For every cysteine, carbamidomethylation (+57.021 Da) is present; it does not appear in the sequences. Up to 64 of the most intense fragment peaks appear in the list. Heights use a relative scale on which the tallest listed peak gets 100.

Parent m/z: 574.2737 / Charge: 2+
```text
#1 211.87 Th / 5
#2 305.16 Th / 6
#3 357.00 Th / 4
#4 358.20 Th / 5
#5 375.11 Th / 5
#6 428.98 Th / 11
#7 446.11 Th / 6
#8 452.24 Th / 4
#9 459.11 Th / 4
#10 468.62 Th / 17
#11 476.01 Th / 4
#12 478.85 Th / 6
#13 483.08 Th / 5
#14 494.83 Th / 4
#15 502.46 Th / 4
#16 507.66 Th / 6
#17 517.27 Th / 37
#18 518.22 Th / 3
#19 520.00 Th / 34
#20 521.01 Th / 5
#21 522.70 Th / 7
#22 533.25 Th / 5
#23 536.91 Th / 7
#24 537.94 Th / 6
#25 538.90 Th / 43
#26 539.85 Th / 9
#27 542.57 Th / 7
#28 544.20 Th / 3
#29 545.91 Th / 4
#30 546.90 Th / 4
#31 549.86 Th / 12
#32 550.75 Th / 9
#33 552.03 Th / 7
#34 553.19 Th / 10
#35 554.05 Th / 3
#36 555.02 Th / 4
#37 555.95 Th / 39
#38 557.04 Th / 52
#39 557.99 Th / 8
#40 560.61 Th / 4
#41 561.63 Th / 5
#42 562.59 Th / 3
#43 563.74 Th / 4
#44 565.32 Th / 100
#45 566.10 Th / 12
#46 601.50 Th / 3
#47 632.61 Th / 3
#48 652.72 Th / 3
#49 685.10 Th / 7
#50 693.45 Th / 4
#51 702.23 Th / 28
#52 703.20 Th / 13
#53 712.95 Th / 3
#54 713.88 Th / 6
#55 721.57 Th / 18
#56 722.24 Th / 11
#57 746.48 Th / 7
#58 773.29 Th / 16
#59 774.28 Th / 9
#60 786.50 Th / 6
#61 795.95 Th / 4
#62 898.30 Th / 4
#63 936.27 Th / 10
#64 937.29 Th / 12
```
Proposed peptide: NPYAYSFGTK
Match confidence: secure, 99%
Modifications: none | Chemical formula: C54H74N12O16 | Theoretical neutral mass: 1146.5346 Da | Error: -1.5 ppm | Explained intensity: 46% | Bond coverage: 7 of 9 | Source protein: Outer dense fiber protein 3B (PMACD_LOCUS16251, A0A821Y6J0)
Matched peaks: {"211.87": "b2", "305.16": "y3", "357.00": "b3-H2O", "375.11": "b3", "428.98": "b4-NH3", "446.11": "b4", "452.24": "y4", "468.62": "y8^2+", "517.27": "y9^2+", "538.90": "y5", "539.85": "y5 M+1", "565.32": "parent-H2O^2+", "702.23": "y6", "703.20": "y6 M+1", "773.29": "y7", "774.28": "y7 M+1", "936.27": "y8"}

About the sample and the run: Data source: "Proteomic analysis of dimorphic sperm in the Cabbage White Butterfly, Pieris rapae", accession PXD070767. The biological source of the sample is Pieris rapae rapae. Sample conditions: health: wild-caught adult male. Protease used: trypsin. Recorded with CID fragmentation (instrument: Orbitrap Fusion Lumos). Fragments were measured at unit resolution, so match them within 0.5 m/z.